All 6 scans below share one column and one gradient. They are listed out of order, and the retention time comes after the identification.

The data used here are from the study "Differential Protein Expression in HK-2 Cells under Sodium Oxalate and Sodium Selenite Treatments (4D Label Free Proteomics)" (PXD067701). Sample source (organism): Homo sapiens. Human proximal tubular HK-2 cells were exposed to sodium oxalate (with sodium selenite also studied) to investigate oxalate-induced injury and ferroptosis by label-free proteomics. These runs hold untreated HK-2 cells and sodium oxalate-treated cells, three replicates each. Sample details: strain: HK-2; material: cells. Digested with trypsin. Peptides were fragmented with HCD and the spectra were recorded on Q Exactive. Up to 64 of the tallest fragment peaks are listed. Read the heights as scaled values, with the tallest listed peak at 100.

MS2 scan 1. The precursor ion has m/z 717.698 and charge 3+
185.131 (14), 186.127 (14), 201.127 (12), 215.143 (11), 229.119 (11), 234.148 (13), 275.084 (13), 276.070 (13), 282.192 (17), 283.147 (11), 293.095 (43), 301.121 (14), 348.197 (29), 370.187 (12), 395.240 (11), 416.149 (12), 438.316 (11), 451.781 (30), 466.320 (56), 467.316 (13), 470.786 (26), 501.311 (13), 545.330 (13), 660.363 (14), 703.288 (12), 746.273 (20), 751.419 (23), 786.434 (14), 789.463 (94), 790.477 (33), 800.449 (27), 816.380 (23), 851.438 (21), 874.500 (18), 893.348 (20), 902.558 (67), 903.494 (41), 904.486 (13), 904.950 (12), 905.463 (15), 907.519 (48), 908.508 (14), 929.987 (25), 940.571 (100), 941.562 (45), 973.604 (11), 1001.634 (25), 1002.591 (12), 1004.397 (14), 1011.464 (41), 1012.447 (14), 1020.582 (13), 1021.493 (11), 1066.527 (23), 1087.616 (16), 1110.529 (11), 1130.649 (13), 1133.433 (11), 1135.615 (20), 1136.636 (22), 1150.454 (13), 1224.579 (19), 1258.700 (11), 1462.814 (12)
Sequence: RVPLPPELVEQFGHMQC[Carbamidomethyl]N
ID confidence: 99%
Competing matches: none found
What each peak is: [(275.084, "y(2)-H2O"), (276.070, "y(2)-NH3"), (282.192, "b(5)++"), (293.095, "y(2)"), (395.240, "b(7)++"), (451.781, "b(8)++"), (466.320, "b(4)"), (501.311, "b(9)++"), (746.273, "y(6)"), (789.463, "b(7)"), (800.449, "b(14)++"), (893.348, "y(7)"), (902.558, "b(8)"), (929.987, "b(16)++"), (1001.634, "b(9)"), (1004.397, "y(8)-NH3"), (1130.649, "b(10)"), (1133.433, "y(9)-NH3"), (1150.454, "y(9)"), (1258.700, "b(11)"), (1462.814, "b(13)")]
RT (min): 97.2

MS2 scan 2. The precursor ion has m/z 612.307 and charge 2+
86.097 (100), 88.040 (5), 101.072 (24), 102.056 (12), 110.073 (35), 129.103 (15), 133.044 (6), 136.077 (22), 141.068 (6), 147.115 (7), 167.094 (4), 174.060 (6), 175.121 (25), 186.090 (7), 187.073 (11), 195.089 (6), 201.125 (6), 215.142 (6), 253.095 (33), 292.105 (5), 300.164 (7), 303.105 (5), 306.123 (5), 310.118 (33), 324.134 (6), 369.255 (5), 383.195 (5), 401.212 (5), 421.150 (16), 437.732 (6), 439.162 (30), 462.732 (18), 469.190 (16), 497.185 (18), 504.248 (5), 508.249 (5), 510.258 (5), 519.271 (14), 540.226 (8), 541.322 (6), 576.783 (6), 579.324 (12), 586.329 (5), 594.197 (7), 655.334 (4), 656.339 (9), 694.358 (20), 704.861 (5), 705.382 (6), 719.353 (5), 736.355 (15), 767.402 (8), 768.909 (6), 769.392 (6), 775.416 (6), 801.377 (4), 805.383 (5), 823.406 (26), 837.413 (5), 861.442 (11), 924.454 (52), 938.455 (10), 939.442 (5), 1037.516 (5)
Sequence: ADITEDEFKR
ID confidence: 99%
Competing matches: none found
What each peak is: [(86.097, "L/I immonium"), (88.040, "D immonium"), (102.056, "E immonium"), (175.121, "y(1)"), (187.073, "b(2)"), (300.164, "b(3)"), (383.195, "b(4)-H2O"), (401.212, "b(4)"), (462.732, "y(7)++"), (510.258, "y(8)-H2O++"), (519.271, "y(8)++"), (576.783, "y(9)++"), (579.324, "y(4)"), (694.358, "y(5)"), (805.383, "y(6)-H2O"), (823.406, "y(6)"), (924.454, "y(7)"), (1037.516, "y(8)")]
RT (min): 18.8

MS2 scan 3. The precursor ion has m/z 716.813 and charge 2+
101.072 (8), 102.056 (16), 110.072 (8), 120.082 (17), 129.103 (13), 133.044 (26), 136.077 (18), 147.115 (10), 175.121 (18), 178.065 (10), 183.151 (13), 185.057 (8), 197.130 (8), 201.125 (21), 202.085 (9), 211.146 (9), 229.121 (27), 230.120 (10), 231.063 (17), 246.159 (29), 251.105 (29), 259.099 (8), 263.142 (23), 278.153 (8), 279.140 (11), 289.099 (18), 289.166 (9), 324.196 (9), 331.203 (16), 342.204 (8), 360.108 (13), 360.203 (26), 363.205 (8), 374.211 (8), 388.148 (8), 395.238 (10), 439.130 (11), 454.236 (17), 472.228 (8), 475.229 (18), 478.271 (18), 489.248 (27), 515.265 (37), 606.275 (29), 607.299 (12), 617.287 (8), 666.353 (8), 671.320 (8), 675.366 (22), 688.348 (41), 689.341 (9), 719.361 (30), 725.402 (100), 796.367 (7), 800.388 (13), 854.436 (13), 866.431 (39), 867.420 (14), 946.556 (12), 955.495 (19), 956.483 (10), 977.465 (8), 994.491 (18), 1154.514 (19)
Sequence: DYC[Carbamidomethyl]QFLMDQGR
ID confidence: 99%
Competing matches: none found
What each peak is: [(101.072, "Q immonium"), (120.082, "F immonium"), (133.044, "C(cam) immonium"), (136.077, "Y immonium"), (175.121, "y(1)"), (251.105, "a(2)"), (360.203, "y(3)"), (439.130, "b(3)"), (475.229, "y(4)"), (606.275, "y(5)"), (719.361, "y(6)"), (866.431, "y(7)"), (977.465, "y(8)-NH3"), (994.491, "y(8)"), (1154.514, "y(9)")]
RT (min): 50.2

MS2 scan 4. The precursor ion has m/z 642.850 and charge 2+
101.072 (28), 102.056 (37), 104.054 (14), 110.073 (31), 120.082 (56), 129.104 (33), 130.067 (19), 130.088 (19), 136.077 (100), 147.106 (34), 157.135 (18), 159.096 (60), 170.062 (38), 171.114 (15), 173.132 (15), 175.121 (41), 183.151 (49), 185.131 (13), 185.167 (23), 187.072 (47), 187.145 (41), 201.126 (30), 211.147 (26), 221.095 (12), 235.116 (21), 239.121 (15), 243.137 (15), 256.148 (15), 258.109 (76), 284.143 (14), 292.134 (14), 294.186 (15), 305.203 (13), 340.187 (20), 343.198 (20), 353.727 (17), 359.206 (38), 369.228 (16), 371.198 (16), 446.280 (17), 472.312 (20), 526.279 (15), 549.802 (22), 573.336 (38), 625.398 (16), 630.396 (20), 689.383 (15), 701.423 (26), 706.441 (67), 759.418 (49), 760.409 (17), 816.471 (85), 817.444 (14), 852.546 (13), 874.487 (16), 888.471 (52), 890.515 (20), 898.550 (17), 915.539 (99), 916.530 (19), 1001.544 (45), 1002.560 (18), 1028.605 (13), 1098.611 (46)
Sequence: WPLEWTIPSR
ID confidence: 99%
Competing matches: none found
What each peak is: [(102.056, "E immonium"), (159.096, "a(1)"), (175.121, "y(1)"), (256.148, "a(2)"), (284.143, "b(2)"), (340.187, "internal PLE"), (359.206, "y(3)"), (369.228, "a(3)"), (371.198, "y(6)-H2O++"), (526.279, "b(4)"), (549.802, "y(9)++"), (573.336, "y(5)"), (759.418, "y(6)"), (888.471, "y(7)"), (1001.544, "y(8)"), (1098.611, "y(9)")]
RT (min): 101.8

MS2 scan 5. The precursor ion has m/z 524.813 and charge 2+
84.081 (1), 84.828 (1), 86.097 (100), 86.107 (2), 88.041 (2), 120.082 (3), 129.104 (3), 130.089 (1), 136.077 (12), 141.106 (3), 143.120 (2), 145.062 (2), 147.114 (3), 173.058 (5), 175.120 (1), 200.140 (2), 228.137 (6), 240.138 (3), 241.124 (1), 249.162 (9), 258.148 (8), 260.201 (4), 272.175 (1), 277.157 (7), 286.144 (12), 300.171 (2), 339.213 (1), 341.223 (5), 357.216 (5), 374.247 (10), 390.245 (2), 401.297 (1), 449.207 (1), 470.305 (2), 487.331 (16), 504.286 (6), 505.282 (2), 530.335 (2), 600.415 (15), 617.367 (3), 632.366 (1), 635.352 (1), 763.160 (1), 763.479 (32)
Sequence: DGIYIINLK
ID confidence: 99%
Competing matches: none found
What each peak is: [(84.081, "K-NH3 immonium"), (86.097, "L/I immonium"), (88.041, "a(1)"), (129.104, "y(1)-H2O"), (130.089, "y(1)-NH3"), (136.077, "Y immonium"), (145.062, "a(2)"), (147.114, "y(1)"), (173.058, "b(2)"), (200.140, "internal IN-CO"), (228.137, "internal IN"), (249.162, "internal IY-CO"), (258.148, "a(3)"), (260.201, "y(2)"), (277.157, "internal IY"), (286.144, "b(3)"), (341.223, "internal IIN"), (357.216, "y(3)-NH3"), (374.247, "y(3)"), (390.245, "internal IYI"), (449.207, "b(4)"), (470.305, "y(4)-NH3"), (487.331, "y(4)"), (504.286, "internal YIIN"), (600.415, "y(5)"), (763.479, "y(6)")]
RT (min): 80.3

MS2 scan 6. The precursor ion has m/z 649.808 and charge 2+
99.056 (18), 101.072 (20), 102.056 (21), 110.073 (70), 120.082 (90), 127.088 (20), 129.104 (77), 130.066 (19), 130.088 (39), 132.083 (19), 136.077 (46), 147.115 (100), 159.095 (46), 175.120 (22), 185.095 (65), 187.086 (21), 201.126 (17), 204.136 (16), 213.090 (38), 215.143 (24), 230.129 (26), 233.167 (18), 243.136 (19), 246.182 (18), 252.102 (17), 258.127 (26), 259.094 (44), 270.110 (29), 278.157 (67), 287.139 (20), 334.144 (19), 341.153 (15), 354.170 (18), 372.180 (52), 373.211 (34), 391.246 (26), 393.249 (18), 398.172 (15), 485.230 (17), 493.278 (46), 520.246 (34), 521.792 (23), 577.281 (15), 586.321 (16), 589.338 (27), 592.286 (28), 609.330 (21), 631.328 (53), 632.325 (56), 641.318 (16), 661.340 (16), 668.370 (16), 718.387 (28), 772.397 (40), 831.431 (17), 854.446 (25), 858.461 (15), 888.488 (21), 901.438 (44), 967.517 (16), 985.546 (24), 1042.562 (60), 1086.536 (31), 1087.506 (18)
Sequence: DPGQEYSEFVK
ID confidence: 99%
Competing matches: none found
What each peak is: [(101.072, "Q immonium"), (102.056, "E immonium"), (120.082, "F immonium"), (129.104, "y(1)-H2O"), (130.088, "y(1)-NH3"), (136.077, "Y immonium"), (147.115, "y(1)"), (185.095, "a(2)"), (213.090, "b(2)"), (246.182, "y(2)"), (252.102, "b(3)-H2O"), (270.110, "b(3)"), (393.249, "y(3)"), (398.172, "b(4)"), (592.286, "y(10)++"), (609.330, "y(5)"), (772.397, "y(6)"), (901.438, "y(7)"), (1086.536, "y(9)")]
RT (min): 30.4